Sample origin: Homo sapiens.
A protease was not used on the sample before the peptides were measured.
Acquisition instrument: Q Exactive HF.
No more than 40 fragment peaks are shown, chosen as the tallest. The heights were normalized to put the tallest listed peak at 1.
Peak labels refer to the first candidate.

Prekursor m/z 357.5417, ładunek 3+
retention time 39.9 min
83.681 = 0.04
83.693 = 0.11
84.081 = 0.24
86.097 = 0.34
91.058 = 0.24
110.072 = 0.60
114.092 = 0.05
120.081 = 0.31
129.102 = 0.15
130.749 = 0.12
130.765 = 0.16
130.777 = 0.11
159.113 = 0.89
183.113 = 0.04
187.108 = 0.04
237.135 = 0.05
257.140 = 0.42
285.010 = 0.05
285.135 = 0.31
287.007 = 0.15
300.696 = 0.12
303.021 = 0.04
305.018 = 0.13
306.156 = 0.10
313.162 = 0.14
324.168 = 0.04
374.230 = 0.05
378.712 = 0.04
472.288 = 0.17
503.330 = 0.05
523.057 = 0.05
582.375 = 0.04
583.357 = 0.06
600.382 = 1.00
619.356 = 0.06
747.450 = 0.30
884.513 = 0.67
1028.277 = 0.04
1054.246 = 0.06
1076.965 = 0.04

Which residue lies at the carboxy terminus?
Lysine (K).

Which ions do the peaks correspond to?
503.330 (y4), 600.382 (y5), 300.696 (y5++), 747.450 (y6), 374.230 (y6++), 884.513 (y7), 187.108 (b2), 324.168 (b3), 129.102 (y1-H2O), 582.375 (y5-H2O), 583.357 (y5-NH3), 306.156 (b3-H2O), 159.113 (a2), 237.135 (int. VH), 257.140 (int. HF-CO), 285.135 (int. HF), 84.081 (imm K-NH3), 86.097 (imm L/I), 110.072 (imm H), 120.081 (imm F)

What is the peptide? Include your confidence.
SVHFPLRSK (99%)

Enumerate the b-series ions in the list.
b2 and b3.

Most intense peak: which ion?
What appears at m/z 600.382 is y5, namely the last 5 residues (PLRSK), charge 1+.

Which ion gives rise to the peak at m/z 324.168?
The ion at m/z 324.168 is b3, corresponding to the first 3 residues (SVH), charge 1+.

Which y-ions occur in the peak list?
y4, y5, y6 and y7.